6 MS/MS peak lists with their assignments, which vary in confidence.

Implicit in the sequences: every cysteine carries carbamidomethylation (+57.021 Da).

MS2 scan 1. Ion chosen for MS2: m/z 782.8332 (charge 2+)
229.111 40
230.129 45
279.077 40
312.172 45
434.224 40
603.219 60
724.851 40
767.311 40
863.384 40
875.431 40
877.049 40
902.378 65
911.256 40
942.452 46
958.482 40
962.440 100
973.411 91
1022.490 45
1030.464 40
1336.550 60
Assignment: VETDFAAEVAAM(+15.99)S(+79.97)K
Certainty: 90%
Fragment assignments: b9+ = 962.440, y9+ = 973.411, y8+ = 902.378, y5+ = 603.219, y12+ = 1336.550, y10-H3PO4+ = 1022.490, b8+ = 863.384, y9-H3PO4+ = 875.431

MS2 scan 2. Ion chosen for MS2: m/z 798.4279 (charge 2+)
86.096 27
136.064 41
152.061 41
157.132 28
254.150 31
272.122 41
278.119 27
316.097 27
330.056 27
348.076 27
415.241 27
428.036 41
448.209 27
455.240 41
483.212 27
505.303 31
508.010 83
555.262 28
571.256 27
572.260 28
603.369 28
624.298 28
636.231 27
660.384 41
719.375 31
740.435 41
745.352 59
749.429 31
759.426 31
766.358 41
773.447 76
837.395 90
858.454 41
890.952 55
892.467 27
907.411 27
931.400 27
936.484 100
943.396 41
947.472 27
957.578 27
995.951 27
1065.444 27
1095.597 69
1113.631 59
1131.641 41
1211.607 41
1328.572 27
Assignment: LASLSS(+79.97)ALLNSALQK
Certainty: 50%
Other possibilities: LASLS(+79.97)SALLNSALQK - 30%; LAS(+79.97)LSSALLNSALQK - 10%
Fragment assignments (first sequence): b9+ = 936.484, y7+ = 773.447, y11-H3PO4+ = 1113.631, y11+ = 1211.607, b3-H2O+ = 254.150, prec-H3PO4++ = 749.429, a2+ = 157.132, Imm-L/I = 86.096, y9+ = 957.578

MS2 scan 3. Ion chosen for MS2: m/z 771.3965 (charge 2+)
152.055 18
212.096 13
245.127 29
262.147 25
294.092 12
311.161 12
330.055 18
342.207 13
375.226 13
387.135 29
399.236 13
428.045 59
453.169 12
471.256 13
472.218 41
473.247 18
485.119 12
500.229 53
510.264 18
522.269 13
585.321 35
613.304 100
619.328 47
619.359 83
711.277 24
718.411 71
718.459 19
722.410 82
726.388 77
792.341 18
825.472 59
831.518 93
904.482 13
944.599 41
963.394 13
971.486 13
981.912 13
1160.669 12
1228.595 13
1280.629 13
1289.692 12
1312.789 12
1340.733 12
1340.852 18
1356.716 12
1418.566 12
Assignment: MS(+79.97)ADLLIVPFIDK
Certainty: 99%
Fragment assignments: b6-H3PO4+ = 613.304, prec-H3PO4++ = 722.410, b7-H3PO4+ = 726.388, y6+ = 718.411, y8+ = 944.599, b4-H3PO4+ = 387.135, b6+ = 711.277, y3+ = 375.226, b11+ = 1280.629, b4+ = 485.119

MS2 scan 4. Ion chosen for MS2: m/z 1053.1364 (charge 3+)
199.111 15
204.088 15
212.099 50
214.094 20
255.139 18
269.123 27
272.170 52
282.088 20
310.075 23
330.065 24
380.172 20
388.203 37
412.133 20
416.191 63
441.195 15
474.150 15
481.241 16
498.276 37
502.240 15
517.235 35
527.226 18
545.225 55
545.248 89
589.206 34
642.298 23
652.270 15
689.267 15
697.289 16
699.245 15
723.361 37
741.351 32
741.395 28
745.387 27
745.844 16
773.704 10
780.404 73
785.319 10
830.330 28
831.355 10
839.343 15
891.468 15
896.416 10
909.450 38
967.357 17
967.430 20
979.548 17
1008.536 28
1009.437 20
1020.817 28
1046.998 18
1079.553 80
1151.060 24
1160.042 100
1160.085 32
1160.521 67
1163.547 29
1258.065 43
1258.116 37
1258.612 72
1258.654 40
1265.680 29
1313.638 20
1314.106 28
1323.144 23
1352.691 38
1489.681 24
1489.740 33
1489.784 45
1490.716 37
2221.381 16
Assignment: S(+79.97)AAGFEPVPECSDGAIHSWAVEGPQPEPR
Certainty: 90%
Fragment assignments: y21++ = 1160.042, y10+ = 1079.553, y7+ = 780.404, b5-H3PO4+ = 416.191, b6-H3PO4+ = 545.225, y2+ = 272.170, b3-H3PO4+ = 212.099, y23++ = 1258.065, y8+ = 909.450, y12+ = 1352.691, y4+ = 498.276, y13+ = 1489.740, b8-H3PO4+ = 741.351, y24-NH3++ = 1314.106, y9+ = 1008.536, b4-H3PO4+ = 269.123, b3+ = 310.075, b7-H3PO4+ = 642.298, y24-H2O++ = 1313.638, a3+ = 282.088, y19++ = 1046.998, y4-NH3+ = 481.241, b8+ = 839.343

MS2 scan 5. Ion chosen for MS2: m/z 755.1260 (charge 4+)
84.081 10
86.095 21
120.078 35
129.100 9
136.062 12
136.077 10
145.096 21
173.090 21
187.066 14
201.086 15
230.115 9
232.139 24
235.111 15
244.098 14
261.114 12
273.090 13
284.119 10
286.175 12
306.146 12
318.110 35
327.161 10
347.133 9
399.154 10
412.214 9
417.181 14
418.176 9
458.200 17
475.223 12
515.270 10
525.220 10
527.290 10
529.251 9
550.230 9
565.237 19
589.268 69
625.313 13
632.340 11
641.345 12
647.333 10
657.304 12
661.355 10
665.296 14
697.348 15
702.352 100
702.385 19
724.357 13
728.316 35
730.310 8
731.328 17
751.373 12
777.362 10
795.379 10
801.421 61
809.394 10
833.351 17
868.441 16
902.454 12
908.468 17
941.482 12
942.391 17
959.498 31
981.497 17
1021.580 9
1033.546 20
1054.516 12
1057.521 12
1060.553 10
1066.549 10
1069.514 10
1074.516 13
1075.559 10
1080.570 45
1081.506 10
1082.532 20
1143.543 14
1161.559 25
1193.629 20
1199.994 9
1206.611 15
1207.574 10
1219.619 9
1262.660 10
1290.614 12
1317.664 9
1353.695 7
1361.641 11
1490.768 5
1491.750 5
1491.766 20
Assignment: TAIMENAHLVLSAASFAESDGTVINNEGR
Certainty: 99%
Fragment assignments: y6+ = 702.352, y5+ = 589.268, y7+ = 801.421, b10+ = 1080.570, Imm-F = 120.078, y9+ = 959.498, y11+ = 1161.559, y2+ = 232.139, Imm-L/I = 86.095, a2+ = 145.096, b2+ = 173.090, b15-H2O+ = 1491.766, b11+ = 1193.629, b9+ = 981.497, y4-NH3+ = 458.200, b7+ = 731.328, int. AE = 201.086, b24-NH3++ = 1206.611, y11-H2O+ = 1143.543, y10+ = 1074.516, y9-H2O+ = 941.482, b3+ = 286.175, y8+ = 902.454, int. ASF = 306.146, y4+ = 475.223, y12+ = 1290.614, y13+ = 1361.641, y21++ = 1075.559, y21-H2O++ = 1066.549, b12-H2O+ = 1262.660, int. SAA = 230.115, y10-NH3++ = 529.251

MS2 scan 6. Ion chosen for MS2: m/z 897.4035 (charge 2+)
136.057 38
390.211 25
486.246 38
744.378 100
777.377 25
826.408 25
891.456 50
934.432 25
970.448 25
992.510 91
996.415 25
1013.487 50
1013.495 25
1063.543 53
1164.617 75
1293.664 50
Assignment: GISY(+79.97)ETATFPWAASGR
Certainty: 65%
Other possibilities: GIS(+79.97)YETATFPWAASGR - 20%; GISYET(+79.97)ATFPWAASGR - 10%
Fragment assignments (first sequence): y7+ = 744.378, y9+ = 992.510, y10+ = 1063.543, y8+ = 891.456, y4+ = 390.211

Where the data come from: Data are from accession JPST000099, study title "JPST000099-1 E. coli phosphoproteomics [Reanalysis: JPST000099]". Source species: Escherichia coli. The peptides result from digestion with trypsin. Measured on TripleTOF 5600.